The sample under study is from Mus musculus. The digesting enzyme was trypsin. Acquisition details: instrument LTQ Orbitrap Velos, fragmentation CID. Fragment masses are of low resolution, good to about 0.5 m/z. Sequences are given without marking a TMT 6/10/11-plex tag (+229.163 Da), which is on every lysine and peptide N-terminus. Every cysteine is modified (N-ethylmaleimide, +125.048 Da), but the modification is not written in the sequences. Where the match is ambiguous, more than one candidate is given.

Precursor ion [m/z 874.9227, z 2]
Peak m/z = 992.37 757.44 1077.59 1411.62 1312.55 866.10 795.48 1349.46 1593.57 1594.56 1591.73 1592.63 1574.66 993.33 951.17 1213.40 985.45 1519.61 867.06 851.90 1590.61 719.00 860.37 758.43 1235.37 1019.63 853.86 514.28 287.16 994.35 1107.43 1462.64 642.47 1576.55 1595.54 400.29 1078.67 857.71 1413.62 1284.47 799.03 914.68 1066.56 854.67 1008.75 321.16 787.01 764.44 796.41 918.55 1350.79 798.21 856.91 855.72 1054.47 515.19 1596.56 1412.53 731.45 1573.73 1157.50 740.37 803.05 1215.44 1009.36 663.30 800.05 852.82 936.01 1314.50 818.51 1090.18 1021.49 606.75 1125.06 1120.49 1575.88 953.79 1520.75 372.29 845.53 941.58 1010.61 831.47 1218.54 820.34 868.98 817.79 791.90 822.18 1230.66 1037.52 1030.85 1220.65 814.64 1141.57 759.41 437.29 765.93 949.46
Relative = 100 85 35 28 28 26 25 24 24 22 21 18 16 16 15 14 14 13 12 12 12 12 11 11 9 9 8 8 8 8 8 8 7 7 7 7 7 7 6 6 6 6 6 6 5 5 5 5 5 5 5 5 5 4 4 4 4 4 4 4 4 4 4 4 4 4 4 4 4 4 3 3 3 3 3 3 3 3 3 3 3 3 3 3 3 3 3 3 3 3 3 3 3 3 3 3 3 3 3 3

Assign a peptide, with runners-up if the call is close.
#1 GLNQDCCVVYR (confidence 99%)

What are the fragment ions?
437.29 y_3; 764.44 y_5; 992.37 y_6; 1107.43 y_7; 1235.37 y_8; 1349.46 y_9; 1462.64 y_10; 287.16 b_1; 400.29 b_2; 514.28 b_3; 642.47 b_4; 757.44 b_5; 985.45 b_6; 1213.40 b_7; 1312.55 b_8; 1411.62 b_9; 1574.66 b_10; 321.16 y_2-NH3; 740.37 b_5-NH3; 372.29 a_2; 866.10 precursor-H2O^2; 758.43 b_5 M+1; 993.33 y_6 M+1; 1412.53 b_9 M+1